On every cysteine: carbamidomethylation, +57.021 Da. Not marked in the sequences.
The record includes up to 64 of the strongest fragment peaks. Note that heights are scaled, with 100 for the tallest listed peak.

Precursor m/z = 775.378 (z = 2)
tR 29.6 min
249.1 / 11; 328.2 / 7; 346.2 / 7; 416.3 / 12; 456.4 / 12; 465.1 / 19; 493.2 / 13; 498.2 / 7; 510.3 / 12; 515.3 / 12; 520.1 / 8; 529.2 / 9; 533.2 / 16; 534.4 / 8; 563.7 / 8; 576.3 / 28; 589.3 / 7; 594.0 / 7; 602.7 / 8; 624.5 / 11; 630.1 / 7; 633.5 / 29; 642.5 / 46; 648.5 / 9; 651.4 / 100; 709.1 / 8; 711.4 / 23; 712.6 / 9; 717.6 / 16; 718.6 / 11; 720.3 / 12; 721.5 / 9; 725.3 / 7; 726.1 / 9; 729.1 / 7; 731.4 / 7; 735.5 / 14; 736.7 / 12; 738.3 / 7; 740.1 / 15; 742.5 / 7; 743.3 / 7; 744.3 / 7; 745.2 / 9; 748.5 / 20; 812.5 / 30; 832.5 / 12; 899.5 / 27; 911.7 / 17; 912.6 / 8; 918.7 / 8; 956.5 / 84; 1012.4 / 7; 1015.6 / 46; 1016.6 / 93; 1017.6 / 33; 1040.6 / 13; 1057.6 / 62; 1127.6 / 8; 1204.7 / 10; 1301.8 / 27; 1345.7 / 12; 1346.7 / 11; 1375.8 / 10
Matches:
1. [-17.0265]-QHPFTGSTSNHVVR, probability 99%
Modified residues: cyclisation to pyroglutamate on the N-terminus
Explained intensity: 52%
Backbone bonds with an ion: 10 of 13
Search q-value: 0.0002
Neutral mass: 1548.741 Da
Ion assignments: 510.3 y4+, 624.5 y5+, 711.4 y6+, 812.5 y7+, 899.5 y8+, 956.5 y9+, 1057.6 y10+, 529.2 y10++, 1204.7 y11+, 602.7 y11++, 1301.8 y12+, 249.1 b2+, 346.2 b3+, 493.2 b4+, 738.3 b7+, 589.3 b11++, 594.0 y11-H2O++, 642.5 y12-H2O++, 328.2 b3-H2O+, 576.3 b5-H2O+, 633.5 b6-H2O+, 720.3 b7-H2O+, 1012.4 a10+, 651.4 b6+ or y12++, 1040.6 y10-NH3+ or b10+

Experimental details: Species listed for the study: Mus musculus and Rattus norvegicus. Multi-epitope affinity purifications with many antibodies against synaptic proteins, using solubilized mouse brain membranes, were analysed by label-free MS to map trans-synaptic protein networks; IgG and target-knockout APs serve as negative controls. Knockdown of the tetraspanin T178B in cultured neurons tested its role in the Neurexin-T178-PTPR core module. Sample conditions: material: brain membrane fraction; treatment: affinity purification with anti-RTN4R; method: Orbitrap Elite, CID top10. For digestion, trypsin was used. Fragments were measured at unit resolution, so match them within 0.5 m/z.